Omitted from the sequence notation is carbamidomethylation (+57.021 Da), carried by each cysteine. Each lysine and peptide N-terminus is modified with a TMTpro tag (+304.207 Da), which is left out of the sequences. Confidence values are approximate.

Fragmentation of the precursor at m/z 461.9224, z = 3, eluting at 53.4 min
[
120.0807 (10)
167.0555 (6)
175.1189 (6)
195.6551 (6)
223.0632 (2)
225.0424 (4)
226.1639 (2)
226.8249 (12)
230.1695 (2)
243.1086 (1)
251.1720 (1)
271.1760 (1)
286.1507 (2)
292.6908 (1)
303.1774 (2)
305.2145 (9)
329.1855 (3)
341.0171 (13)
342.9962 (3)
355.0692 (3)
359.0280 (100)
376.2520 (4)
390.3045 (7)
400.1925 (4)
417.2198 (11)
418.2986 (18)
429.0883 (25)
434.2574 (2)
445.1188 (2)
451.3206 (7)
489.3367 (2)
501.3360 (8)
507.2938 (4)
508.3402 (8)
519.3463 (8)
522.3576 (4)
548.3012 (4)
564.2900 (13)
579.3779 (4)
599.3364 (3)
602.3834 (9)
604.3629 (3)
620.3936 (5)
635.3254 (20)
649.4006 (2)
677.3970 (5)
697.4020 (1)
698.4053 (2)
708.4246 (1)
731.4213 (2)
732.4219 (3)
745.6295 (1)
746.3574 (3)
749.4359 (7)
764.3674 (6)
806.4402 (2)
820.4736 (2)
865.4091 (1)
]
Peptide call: ITTEAFNQR (confidence 99%)
Chemical formula: C54[13C]7H99N15[15N]2O19
Calculated mass: 1382.7479 Da
Bonds covered: 8 of 8
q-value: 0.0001
Precursor neutral mass: 1382.745 Da
Residues the ladder does not order: none
Fragment matches:
120.0807	immonium F
175.1189	y1
286.1507	y2-NH3
303.1774	y2
305.2145	tag ion
390.3045	a1
400.1925	y3-NH3
417.2198	y3
418.2986	b1
501.3360	b2-H2O
519.3463	b2
564.2900	y4
602.3834	b3-H2O
620.3936	b3
635.3254	y5
731.4213	b4-H2O
746.3574	y6-H2O
749.4359	b4
764.3674	y6
820.4736	b5
865.4091	y7

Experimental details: Digestion: trypsin. Run on Orbitrap Fusion Lumos.